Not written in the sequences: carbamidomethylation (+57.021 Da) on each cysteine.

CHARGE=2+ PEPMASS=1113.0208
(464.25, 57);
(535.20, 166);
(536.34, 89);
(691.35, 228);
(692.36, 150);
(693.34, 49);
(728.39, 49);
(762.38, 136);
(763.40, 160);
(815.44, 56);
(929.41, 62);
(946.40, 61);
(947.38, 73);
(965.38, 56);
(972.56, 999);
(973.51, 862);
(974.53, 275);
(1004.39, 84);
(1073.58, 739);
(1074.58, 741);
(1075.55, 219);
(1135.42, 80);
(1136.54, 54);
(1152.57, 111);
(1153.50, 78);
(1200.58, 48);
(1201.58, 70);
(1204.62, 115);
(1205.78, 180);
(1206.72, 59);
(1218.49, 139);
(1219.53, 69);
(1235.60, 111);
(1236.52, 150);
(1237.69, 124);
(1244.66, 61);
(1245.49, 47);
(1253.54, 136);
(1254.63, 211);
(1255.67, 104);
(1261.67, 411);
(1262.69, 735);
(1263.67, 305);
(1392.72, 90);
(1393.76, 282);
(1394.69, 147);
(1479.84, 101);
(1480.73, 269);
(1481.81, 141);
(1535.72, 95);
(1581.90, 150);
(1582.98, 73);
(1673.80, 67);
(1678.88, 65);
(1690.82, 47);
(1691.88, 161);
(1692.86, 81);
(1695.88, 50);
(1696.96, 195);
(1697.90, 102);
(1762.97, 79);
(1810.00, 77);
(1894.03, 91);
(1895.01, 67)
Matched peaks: 464.25 y4, 535.20 y5 +A, 691.35 y7 +GV, 762.38 y8 +A, 972.56 y10 +PL, 1073.58 y11 +T, 1204.62 y12 +M, 1261.67 y13 +G, 1392.72 y14 +M, 1479.84 y15 +S, 1695.88 y17 +DT, 1152.57 b11, 1253.54 b12 +T, 1690.82 b17, 1244.66 y13-NH3, 1678.88 y17-NH3, 728.39 b7-H2O, 815.44 b8-H2O, 946.40 b9-H2O, 947.38 b9-NH3, 1004.39 b10-NH3, 1135.42 b11-NH3, 1236.52 b12-NH3, 1673.80 b17-NH3, 1136.54 b11-NH3 M+1, 1153.50 b11 M+1, 1237.69 b12-NH3 M+1, 1245.49 y13-NH3 M+1
Best candidate: NSQSLDTSMGMTPLAGVAMGTR
ID confidence: uncertain
Could also be: NSQSIDTSMGMTPLAGVAMGTR [uncertain]
Leucine and isoleucine cannot be told apart here.
Measured neutral mass: 2224.027 Da

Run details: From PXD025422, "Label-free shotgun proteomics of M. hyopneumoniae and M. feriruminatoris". Organisms in this study: Mesomycoplasma hyopneumoniae 232 and Mycoplasma feriruminatoris. Recorded for this sample: strain: 232; material: cells; medium: Hayflick medium without glucose with 0.5% sodium pyruvate; time: 48 h growth. Protease used: trypsin. Peptides were fragmented with CID and the spectra were recorded on LTQ Orbitrap Velos. Expect fragment mass errors of up to 0.5 m/z.